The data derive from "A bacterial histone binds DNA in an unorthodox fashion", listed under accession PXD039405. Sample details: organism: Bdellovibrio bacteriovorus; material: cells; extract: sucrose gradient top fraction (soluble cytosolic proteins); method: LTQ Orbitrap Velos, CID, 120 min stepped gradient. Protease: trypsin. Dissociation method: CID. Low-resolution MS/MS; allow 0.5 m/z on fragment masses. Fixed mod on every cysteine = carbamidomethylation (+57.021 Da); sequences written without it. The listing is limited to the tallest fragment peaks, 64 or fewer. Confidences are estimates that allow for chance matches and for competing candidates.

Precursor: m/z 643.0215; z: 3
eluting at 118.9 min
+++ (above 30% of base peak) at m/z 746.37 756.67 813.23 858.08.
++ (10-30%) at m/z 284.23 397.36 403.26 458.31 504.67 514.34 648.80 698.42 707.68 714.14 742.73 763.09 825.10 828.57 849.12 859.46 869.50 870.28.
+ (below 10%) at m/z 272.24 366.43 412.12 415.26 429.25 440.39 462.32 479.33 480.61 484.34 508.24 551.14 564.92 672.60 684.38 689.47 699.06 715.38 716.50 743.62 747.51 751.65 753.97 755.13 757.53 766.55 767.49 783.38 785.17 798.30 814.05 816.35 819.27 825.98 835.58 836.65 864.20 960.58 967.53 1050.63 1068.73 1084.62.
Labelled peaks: 272.24 (y2) | 403.26 (y3) | 746.37 (y6) | 859.46 (y7) | 960.58 (y8) | 858.08 (y15^2+) | 284.23 (b3) | 397.36 (b4) | 836.65 (b8) | 967.53 (b9) | 484.34 (b9^2+) | 1068.73 (b10) | 648.80 (b12^2+) | 698.42 (b13^2+) | 763.09 (b14^2+) | 828.57 (b15^2+) | 514.34 (y4-18) | 849.12 (y15-18^2+) | 1050.63 (b10-18) | 747.51 (y6 13C)
Candidate: LVALKPDVMTLDVEMPR, probability 0.99
Mods: none | Elemental formula: C85H147N21O25S2 | Calculated mass: 1926.0318 Da | Explained intensity: 41% | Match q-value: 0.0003 | Protein match: Protein-glutamate methylesterase/protein-glutamine glutaminase (cheB, P62635) | Species: Bdellovibrio bacteriovorus